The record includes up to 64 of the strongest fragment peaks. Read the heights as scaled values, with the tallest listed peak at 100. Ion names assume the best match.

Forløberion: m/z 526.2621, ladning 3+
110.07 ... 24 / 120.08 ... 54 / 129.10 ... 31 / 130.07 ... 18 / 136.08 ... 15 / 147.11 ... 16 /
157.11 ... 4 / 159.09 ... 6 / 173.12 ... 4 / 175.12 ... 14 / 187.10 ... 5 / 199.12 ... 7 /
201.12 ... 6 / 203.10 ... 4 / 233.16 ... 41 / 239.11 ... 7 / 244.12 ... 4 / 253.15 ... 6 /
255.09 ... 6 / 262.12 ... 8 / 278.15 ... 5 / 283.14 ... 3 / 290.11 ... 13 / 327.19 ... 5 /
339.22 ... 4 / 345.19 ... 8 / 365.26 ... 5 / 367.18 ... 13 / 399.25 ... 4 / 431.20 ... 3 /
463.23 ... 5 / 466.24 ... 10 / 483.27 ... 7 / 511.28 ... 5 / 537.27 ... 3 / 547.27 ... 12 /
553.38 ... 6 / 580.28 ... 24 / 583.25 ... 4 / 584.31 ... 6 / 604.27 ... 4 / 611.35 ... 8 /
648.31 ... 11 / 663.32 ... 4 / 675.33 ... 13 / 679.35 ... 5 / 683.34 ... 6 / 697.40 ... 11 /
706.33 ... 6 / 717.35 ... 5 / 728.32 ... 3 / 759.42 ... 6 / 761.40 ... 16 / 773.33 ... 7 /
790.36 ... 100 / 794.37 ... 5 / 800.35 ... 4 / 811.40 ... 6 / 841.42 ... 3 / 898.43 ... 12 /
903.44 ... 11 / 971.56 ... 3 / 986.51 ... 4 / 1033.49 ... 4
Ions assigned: 110.07 = H immonium, 136.08 = Y immonium, 239.11 = b2, 278.15 = y2, 367.18 = b4, 466.24 = b5, 537.27 = y4-NH3, 547.27 = y9-H2O²⁺, 580.28 = b6, 679.35 = b7, 683.34 = y5, 794.37 = y6-NH3, 811.40 = y6, 898.43 = y7
Candidate sequences:
  HTGAVNVSQEYLMK (99%)
PTMs: none; Calculated monoisotopic mass: 1575.7715 Da; Cleavages seen: 8 of 13; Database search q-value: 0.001; Stretches of unproven order: H1-T2, G3-A4, E10-L12, M13-K14

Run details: Proteolysis was carried out with trypsin.